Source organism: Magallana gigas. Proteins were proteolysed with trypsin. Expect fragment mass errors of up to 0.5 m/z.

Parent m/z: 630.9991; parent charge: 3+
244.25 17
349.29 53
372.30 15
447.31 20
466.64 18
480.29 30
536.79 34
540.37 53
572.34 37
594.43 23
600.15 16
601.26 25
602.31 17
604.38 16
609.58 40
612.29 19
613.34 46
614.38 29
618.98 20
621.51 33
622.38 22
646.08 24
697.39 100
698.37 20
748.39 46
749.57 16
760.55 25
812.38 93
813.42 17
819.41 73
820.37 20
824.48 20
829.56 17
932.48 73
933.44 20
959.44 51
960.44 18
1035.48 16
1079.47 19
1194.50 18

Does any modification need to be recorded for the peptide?
No modification to report.

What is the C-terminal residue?
K, lysine.

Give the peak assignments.
ion	m/z
y2	244.25
y3	372.30
y6	697.39
y6^2	349.29
y7	812.38
y8	959.44
y8^2	480.29
y9^2	536.79
y10^2	572.34
y11^2	646.08
b6	601.26
b7	748.39
b8	819.41
b9	932.48
b9^2	466.64
b10	1079.47
b10^2	540.37
b11	1194.50
b14^2	760.55
b15^2	824.48
y6 isotope	698.37
b7 isotope	749.57
y7 isotope	813.42
b8 isotope	820.37
b9 isotope	933.44
y8 isotope	960.44

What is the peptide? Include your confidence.
ISDITAFALFDPDIQPK
Estimated confidence: 0.99

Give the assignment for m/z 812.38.
The ion at m/z 812.38 is y7, corresponding to the last 7 residues (DPDIQPK), charge 1+.

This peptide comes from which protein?
EGF-like domain-containing protein (A0A8W8KVB9), residues 590 to 606; number of other genes with the same peptide: 6.

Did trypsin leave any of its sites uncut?
No missed cleavages.

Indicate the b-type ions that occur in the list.
b6, b7, b8, b9, b10, b11, b14 and b15.